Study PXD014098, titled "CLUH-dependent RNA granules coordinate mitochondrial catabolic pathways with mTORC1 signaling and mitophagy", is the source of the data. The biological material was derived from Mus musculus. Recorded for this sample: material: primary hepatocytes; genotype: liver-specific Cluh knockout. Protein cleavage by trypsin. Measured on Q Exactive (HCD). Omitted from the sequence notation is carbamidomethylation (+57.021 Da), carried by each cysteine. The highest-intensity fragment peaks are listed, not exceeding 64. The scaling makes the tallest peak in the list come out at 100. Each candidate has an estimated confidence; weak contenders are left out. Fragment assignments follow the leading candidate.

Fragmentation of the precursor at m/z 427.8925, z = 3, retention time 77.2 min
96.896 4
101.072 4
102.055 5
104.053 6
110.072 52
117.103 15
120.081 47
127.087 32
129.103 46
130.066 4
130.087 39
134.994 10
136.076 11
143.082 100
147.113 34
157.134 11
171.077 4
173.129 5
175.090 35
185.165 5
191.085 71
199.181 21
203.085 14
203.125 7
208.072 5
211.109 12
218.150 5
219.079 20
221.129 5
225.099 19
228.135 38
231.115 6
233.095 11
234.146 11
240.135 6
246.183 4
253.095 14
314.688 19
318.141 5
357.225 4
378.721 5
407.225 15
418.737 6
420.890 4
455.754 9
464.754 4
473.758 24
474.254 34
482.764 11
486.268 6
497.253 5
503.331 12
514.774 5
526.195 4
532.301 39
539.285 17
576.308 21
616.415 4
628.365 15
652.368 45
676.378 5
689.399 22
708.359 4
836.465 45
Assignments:
147.113  y1 +K
234.146  y2 +S
576.308  y5 +GRE
689.399  y6 +I
836.465  y7 +F
418.737  y7++
482.764  y8++ +Q
532.301  y9++ +V
219.079  b2 +SM
129.103  y1-H2O
130.087  y1-NH3
473.758  y8-H2O++
474.254  y8-NH3++
191.085  a2
101.072  immonium Q
102.055  immonium E
104.053  immonium M
120.081  immonium F
Top candidate: SMVQFIGRESK
Estimated probability: 99%
Elemental formula: C55H92N16O17S; Calculated monoisotopic mass: 1280.6547 Da; Mass error: +0.8 ppm; Matched intensity: 43%; Bonds covered: 7 of 10; Protein match: Mitochondrial carrier homolog 2 (Mtch2, Q791V5); Position in protein: 148-158; Organism: Mus musculus